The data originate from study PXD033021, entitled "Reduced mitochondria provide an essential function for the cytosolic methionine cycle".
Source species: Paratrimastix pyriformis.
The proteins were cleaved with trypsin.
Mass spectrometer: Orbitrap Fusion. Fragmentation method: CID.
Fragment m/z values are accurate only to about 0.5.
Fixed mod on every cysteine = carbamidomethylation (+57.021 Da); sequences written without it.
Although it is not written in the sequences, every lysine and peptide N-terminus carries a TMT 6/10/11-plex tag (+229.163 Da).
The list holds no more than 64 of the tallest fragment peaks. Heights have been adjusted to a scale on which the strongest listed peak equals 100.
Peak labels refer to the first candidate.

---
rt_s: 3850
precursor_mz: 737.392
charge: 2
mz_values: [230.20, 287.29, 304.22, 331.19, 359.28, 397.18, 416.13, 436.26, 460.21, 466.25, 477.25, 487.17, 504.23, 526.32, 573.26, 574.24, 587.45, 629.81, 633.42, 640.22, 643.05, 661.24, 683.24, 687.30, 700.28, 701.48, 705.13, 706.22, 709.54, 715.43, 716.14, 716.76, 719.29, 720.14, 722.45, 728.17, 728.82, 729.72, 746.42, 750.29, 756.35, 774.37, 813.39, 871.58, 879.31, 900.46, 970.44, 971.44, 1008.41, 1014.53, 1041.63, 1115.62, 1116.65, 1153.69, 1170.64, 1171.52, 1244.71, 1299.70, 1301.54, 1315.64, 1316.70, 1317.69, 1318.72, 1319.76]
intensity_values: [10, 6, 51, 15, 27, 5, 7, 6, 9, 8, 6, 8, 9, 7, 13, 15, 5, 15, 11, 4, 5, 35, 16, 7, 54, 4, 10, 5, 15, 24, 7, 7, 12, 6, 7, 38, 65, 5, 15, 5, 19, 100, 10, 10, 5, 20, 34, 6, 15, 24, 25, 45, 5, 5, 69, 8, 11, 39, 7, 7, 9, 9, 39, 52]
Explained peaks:
m/z 304.22: y_2 +ER
m/z 504.23: y_4 +AE
m/z 700.28: y_6 +PV
m/z 813.39: y_7 +L
m/z 900.46: y_8 +S
m/z 1014.53: y_9 +N
m/z 1115.62: y_10 +T
m/z 359.28: b_1 +E
m/z 460.21: b_2 +T
m/z 574.24: b_3 +N
m/z 661.24: b_4 +S
m/z 774.37: b_5 +L
m/z 871.58: b_6 +P
m/z 970.44: b_7 +V
m/z 1041.63: b_8 +A
m/z 1170.64: b_9 +E
m/z 1299.70: b_10 +E
m/z 287.29: y_2-NH3
m/z 416.13: y_3-NH3
m/z 487.17: y_4-NH3
m/z 756.35: b_5-H2O
m/z 1153.69: b_9-NH3
m/z 331.19: a_1
m/z 633.42: a_4
m/z 746.42: a_5
m/z 728.82: parent-H2O++
m/z 971.44: b_7 iso1
m/z 1116.65: y_10 iso1
m/z 1171.52: b_9 iso1
Match: ETNSLPVAEER
Chance of being right: 99%
Runners-up: none found
Modified residues: only the fixed ones; Elemental formula: C59[13C]4H105N16[15N]O23; Calculated mass: 1472.7674 Da; Matched intensity: 65%; Species: Paratrimastix pyriformis; Stretches of unproven order: none